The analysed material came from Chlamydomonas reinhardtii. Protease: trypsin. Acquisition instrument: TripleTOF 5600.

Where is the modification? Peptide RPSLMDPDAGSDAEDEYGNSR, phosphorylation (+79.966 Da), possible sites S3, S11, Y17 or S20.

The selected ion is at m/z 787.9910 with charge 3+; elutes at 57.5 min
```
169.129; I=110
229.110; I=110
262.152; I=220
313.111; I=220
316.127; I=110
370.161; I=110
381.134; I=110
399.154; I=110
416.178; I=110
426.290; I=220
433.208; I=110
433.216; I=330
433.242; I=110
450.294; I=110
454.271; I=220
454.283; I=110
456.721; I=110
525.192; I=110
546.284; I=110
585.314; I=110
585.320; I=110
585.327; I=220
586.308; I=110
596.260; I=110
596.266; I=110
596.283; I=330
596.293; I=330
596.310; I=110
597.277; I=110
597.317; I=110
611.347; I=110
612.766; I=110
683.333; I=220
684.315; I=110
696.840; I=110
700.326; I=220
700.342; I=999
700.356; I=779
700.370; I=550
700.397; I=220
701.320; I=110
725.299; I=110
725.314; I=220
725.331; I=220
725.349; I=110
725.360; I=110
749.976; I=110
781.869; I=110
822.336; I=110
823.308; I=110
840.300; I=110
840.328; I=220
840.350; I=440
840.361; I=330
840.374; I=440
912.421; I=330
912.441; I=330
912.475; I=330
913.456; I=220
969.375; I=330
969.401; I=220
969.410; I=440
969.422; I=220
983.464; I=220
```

y5 at 596.283, y6 at 725.314 and y7 at 840.350 can be explained by S11 but not by Y17. ion(s): b6 at 700.342, b8 at 912.421 and b9 at 983.464 | fits: S11 | does not fit: S3. y4 at 433.216, y5 at 596.283 and y7 at 840.350: consistent with S11, not with S20. It is on S11, making the peptide RPSLMDPDAGS[+79.9663]DAEDEYGNSR.

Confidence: confident
Peak labels: y2 (262.152) | int DPDA (399.154) | y4 (433.216) | b4 (454.283) | b8^2+ (456.721) | b5 (585.320) | y5 (596.283) | b12-H3PO4^2+ (612.766) | b6 (700.342) | y6 (725.314) | y7-H2O (822.336) | y7-NH3 (823.308) | y16-H3PO4^2+ (840.328) | y7 (840.350) | b8 (912.421) | y8 (969.401) | b9 (983.464)